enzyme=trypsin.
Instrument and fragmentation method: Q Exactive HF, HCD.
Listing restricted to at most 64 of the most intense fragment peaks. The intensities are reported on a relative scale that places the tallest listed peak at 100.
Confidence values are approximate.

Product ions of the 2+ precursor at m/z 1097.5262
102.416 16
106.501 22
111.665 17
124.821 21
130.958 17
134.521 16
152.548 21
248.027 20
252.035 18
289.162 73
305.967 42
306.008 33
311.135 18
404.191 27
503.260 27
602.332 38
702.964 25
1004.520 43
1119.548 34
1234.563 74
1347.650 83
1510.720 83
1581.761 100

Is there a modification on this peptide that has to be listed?
Nope.

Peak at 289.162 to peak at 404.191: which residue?
Observed difference: 115.029. Matching residue: aspartate (D). Residue mass: 115.027.

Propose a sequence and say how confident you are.
EAQQGVAYLDDGTMIVVDGGR
How sure: confident, 99%

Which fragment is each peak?
289.162 [y3], 404.191 [y4], 503.260 [y5], 602.332 [y6], 1004.520 [y10], 1119.548 [y11], 1234.563 [y12], 1347.650 [y13], 1510.720 [y14], 1581.761 [y15], 311.135 [b3-H2O]

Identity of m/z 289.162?
At m/z 289.162 the ion is y3, which denotes the last 3 residues (GGR), charge 1+.

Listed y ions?
y3, y4, y5, y6, y10, y11, y12, y13, y14 and y15.

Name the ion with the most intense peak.
That peak, m/z 1581.761, is y15: the last 15 residues (AYLDDGTMIVVDGGR), charge 1+.

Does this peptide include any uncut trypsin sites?
No, none.